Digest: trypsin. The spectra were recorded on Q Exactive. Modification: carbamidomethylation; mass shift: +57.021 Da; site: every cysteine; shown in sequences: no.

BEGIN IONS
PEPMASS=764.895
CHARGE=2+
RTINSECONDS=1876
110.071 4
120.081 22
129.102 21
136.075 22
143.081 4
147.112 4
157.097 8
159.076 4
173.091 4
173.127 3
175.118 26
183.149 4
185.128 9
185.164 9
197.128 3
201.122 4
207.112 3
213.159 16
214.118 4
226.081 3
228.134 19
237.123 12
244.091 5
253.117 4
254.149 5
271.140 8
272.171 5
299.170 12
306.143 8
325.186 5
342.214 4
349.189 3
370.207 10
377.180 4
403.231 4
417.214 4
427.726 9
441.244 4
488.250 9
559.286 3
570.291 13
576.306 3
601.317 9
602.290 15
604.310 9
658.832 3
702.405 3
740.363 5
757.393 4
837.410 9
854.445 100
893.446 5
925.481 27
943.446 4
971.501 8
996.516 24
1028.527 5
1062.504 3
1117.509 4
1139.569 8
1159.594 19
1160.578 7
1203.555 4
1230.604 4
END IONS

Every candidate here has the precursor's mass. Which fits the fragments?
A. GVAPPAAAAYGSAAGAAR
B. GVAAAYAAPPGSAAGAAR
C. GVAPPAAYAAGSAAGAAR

The answer is B, GVAAAYAAPPGSAAGAAR.

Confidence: 99%
Labelled peaks:
- a2, 129.102
- immonium Y, 136.075
- internal AA, 143.081
- b2, 157.097
- internal SA, 159.076
- y1, 175.118
- internal AAA, 214.118
- b3, 228.134
- internal AAGA, 271.140
- b4, 299.170
- internal AAY, 306.143
- a5, 342.214
- b5, 370.207
- internal AAAY, 377.180
- y10^2+, 427.726
- b7, 604.310
- y9-NH3, 740.363
- y9, 757.393
- y10-NH3, 837.410
- y10, 854.445
- y11, 925.481
- y12, 996.516
- y13, 1159.594